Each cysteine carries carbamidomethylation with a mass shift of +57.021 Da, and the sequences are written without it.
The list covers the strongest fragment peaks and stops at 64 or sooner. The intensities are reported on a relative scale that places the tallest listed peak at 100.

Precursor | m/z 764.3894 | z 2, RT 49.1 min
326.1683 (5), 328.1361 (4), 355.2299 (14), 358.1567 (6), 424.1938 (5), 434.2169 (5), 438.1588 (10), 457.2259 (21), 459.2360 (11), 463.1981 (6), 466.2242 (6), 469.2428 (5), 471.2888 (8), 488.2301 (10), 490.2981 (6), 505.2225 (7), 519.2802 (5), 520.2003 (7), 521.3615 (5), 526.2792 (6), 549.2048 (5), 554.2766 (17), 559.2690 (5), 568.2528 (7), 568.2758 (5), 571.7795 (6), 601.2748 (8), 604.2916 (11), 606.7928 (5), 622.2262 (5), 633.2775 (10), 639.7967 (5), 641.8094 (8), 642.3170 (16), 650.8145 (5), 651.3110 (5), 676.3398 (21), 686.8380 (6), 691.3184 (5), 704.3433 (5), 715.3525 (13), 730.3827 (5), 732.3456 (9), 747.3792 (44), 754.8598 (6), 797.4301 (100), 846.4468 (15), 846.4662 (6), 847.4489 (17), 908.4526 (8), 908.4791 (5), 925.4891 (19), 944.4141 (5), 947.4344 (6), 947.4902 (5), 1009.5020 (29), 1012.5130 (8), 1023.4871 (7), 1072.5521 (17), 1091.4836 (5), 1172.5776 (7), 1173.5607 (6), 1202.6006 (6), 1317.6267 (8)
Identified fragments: y4 = 434.2169, y6 = 676.3398, y7 = 747.3792, y8 = 846.4468, y9 = 1009.5020, y10 = 1172.5776, y11++ = 650.8145, b3 = 355.2299, y11-H2O++ = 641.8094, int. ELD = 358.1567, y11-H2O++ isotope = 642.3170, y11++ isotope = 651.3110, y8 isotope = 847.4489
Best match: ILQYYVAELDATK as its M+1 isotope (30%) or ILQ(+0.98)YYVAELDATK (30%)
The extra dalton could be deamidation or an isotope peak.

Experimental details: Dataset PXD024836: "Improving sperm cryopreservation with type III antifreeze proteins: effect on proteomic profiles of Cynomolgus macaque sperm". Protease for the digest: trypsin. These spectra were measured on timsTOF Pro.